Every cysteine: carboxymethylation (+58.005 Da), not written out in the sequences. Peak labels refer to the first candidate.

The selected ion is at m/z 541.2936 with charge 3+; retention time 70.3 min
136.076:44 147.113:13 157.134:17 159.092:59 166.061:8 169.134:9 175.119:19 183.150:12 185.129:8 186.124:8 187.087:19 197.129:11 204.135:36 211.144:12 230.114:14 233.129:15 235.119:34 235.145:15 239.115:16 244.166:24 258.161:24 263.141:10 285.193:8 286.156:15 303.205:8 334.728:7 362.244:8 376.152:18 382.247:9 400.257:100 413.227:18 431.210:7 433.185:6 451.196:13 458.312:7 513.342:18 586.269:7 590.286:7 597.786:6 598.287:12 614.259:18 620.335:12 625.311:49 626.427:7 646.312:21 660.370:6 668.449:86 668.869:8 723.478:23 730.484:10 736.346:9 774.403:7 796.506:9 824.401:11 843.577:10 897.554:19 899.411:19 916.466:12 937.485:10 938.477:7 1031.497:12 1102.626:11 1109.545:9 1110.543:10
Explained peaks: {"y1": 147.113, "y2": 204.135, "y3": 303.205, "y4": 400.257, "y5": 513.342, "y6": 626.427, "y7": 723.478, "y7 2+": 362.244, "y10": 1102.626, "y12 2+": 668.869, "b2": 286.156, "b6": 736.346, "b7": 899.411, "b9": 1109.545, "y2-H2O": 186.124, "y3-H2O": 285.193, "y4-H2O": 382.247, "a2": 258.161, "int(PHSE)": 451.196, "int(PHSEY)": 614.259, "imm Y": 136.076, "imm W": 159.092, "b9 13C": 1110.543}
Peptide call: VWPHSEYPLIPVGK
Confidence: 99%
Modified residues: none
Calculated monoisotopic mass: 1620.8664 Da
Share of listed intensity explained: 44%
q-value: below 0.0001
Observed mass: 1620.859 Da
Residues the ladder does not order: V1-W2, P3-H4, S5-E6
Probably mixed in: VYVSSFWPYDYKPDTHR, charge 4, m/z 540.76; its peaks: y1 175.119, b2 263.141, y3 413.227, y5 625.311, y7 916.466, y8 1031.497

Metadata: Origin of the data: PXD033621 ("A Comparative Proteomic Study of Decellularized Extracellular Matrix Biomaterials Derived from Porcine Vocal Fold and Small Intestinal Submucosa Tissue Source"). The specimen is from Sus scrofa. Experimental condition: material: vocal fold; treatment: decellularized. The protein sample was treated with trypsin for digestion. MS/MS acquired on Orbitrap Fusion.